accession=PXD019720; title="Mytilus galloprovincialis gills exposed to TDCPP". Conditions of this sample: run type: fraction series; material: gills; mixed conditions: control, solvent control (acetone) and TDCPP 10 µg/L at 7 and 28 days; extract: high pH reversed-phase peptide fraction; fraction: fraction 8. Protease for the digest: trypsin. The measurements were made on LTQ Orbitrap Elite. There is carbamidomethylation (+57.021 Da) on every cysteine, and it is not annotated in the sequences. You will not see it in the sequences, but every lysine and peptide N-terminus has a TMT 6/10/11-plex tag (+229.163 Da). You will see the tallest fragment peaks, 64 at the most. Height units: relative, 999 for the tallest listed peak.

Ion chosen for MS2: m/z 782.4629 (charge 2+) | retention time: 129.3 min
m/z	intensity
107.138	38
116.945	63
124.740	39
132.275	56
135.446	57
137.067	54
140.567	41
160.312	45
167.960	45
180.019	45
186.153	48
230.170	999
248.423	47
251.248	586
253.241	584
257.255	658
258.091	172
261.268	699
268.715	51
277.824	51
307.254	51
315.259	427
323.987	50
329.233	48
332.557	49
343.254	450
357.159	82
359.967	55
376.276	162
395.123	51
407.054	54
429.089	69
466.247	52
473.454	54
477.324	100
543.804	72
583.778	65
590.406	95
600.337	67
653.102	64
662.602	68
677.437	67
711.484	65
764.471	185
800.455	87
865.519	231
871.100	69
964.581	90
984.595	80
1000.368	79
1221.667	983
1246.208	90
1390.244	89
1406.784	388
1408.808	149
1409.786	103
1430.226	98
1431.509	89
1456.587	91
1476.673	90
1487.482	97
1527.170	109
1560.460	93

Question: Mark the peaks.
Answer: 376.276 (y1), 477.324 (y2), 590.406 (y3), 677.437 (y4), 764.471 (y5), 865.519 (y6), 964.581 (y7), 1221.667 (y9), 343.254 (b1), 600.337 (b3), 800.455 (b5), 315.259 (a1), 357.159 (int. PCV), 230.170 (whole tag)

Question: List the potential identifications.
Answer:
* IPCVTSSLTK: firm, 99%